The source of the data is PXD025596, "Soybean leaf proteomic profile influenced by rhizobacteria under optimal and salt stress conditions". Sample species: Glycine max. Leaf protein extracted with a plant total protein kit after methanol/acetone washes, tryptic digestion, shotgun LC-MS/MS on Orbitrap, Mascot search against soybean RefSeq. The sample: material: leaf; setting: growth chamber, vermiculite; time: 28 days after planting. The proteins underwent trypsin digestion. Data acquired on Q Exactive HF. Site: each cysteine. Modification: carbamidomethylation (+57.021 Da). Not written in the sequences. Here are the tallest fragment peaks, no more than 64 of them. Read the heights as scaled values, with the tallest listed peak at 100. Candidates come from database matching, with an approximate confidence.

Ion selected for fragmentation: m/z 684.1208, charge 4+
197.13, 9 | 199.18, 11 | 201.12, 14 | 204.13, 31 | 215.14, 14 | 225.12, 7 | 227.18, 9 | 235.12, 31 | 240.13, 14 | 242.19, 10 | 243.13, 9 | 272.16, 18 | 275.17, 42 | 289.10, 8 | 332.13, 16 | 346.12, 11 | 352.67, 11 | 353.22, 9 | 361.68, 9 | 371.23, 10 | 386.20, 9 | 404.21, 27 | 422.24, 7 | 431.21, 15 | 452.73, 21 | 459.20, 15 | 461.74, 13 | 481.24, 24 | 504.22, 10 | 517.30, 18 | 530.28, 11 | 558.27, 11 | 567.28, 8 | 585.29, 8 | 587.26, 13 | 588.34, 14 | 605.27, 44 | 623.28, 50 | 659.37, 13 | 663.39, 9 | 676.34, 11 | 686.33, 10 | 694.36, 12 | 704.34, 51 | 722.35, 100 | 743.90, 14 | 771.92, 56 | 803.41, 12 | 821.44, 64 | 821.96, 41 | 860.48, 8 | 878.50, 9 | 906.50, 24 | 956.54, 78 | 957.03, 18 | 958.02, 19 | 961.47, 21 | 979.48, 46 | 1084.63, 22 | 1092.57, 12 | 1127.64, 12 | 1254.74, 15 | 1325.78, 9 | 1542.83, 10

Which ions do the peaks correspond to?
204.13 → y2
275.17 → y3
404.21 → y4
517.30 → y5
588.34 → y6
659.37 → y7
956.54 → y10
1084.63 → y11
1254.74 → y13
1325.78 → y14
663.39 → y14²⁺
1542.83 → y16
771.92 → y16²⁺
906.50 → y19²⁺
957.03 → y20²⁺
235.12 → b2
623.28 → b6
722.35 → b7
361.68 → b7²⁺
461.74 → b9²⁺
979.48 → b10
1092.57 → b11
386.20 → y4-H2O
332.13 → b3-H2O
504.22 → b5-H2O
605.27 → b6-H2O
704.34 → b7-H2O
352.67 → b7-H2O²⁺
803.41 → b8-H2O
452.73 → b9-H2O²⁺
961.47 → b10-H2O
481.24 → b10-H2O²⁺
694.36 → a7
201.12 → int TV
215.14 → int IE-CO
225.12 → int IE-H2O
242.19 → int LK
243.13 → int IE
272.16 → int TGI
289.10 → int GCA
346.12 → int GCAG
371.23 → int VTGI

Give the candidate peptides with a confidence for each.
HPDATTVVTGIVGCAGLKPTVAAIEAGK, probability 0.99

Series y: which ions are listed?
y2, y3, y4, y5, y6, y7, y10, y11, y13, y14, y16, y19 and y20.

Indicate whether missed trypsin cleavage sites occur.
None.

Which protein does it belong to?
1-deoxy-D-xylulose-5-phosphate reductoisomerase (DXR2, I1MM97), residues 163 to 190 (shared; other genes: 1).